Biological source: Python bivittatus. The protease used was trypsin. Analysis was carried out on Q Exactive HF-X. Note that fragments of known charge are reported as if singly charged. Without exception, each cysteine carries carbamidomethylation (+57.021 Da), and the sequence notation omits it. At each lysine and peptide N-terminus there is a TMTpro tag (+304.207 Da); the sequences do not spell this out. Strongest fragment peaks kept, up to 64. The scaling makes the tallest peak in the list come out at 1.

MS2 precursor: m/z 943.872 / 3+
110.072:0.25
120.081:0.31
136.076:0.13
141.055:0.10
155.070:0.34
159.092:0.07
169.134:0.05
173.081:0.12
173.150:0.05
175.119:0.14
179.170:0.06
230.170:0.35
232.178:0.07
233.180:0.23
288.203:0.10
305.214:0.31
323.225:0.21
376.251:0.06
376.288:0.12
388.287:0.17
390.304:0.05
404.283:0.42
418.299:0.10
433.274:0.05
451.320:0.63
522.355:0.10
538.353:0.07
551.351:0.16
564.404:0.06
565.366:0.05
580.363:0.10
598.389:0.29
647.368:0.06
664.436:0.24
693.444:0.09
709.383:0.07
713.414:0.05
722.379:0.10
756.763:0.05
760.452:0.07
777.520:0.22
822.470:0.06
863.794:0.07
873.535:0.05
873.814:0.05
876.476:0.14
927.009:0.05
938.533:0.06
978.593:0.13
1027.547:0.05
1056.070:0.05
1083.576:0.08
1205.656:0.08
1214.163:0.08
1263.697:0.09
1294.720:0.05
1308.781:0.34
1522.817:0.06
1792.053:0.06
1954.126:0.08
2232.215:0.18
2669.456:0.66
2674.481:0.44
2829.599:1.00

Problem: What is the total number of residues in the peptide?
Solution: Peptide length = 15 residues.

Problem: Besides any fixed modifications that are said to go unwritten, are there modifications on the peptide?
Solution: No, none.

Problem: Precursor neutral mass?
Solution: Subtract 1.00728 from the m/z and multiply the result by 3: 2828.594 Da.

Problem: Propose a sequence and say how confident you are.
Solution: VFLLSNWELDKYDFK (0.99)

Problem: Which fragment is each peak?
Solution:
m/z 451.320: y1
m/z 598.389: y2
m/z 713.414: y3
m/z 876.476: y4
m/z 1308.781: y5
m/z 404.283: b1
m/z 551.351: b2
m/z 664.436: b3
m/z 777.520: b4
m/z 978.593: b6
m/z 1954.126: b11
m/z 2232.215: b13
m/z 376.288: a1
m/z 2829.599: p
m/z 120.081: imm(F)
m/z 136.076: imm(Y)
m/z 159.092: imm(W)
m/z 305.214: tag ion

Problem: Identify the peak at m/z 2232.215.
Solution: The m/z 2232.215 peak is b13, meaning the first 13 residues (VFLLSNWELDKYD), charge 1+.